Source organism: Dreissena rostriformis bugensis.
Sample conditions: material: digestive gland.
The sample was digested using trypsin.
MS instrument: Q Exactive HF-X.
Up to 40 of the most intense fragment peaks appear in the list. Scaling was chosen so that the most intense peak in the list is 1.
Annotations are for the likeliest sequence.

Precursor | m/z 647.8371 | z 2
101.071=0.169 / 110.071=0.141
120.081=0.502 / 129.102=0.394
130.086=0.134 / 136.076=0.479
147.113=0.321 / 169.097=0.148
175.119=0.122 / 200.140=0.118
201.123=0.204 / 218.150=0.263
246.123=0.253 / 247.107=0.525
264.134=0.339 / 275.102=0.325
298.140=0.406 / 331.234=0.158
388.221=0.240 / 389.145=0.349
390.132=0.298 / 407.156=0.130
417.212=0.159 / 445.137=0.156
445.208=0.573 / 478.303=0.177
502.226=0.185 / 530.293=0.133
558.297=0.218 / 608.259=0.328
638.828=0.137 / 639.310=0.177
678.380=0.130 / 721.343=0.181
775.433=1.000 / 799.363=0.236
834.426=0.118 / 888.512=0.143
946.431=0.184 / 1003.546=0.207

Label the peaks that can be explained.
147.113: y1, 218.150: y2, 331.234: y3, 478.303: y4, 678.380: y6, 775.433: y7, 388.221: y7++, 888.512: y8, 1003.546: y9, 407.156: b3, 129.102: y1-H2O, 130.086: y1-NH3, 200.140: y2-H2O, 201.123: y2-NH3, 275.102: b2-NH3, 389.145: b3-H2O, 390.132: b3-NH3, 502.226: b4-H2O, 799.363: b7-H2O, 946.431: b8-H2O, 101.071: a1, 264.134: a2, 638.828: p-H2O++, 169.097: internal-PA, 298.140: internal-PAE, 445.208: internal-PAEF, 120.081: imm F, 136.076: imm Y

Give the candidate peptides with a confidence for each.
QYDLPAEFIAK, 0.99

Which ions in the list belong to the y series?
y1, y2, y3, y4, y6, y7, y8 and y9.

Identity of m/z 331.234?
m/z 331.234 = y3; the last 3 residues (IAK), charge 1+.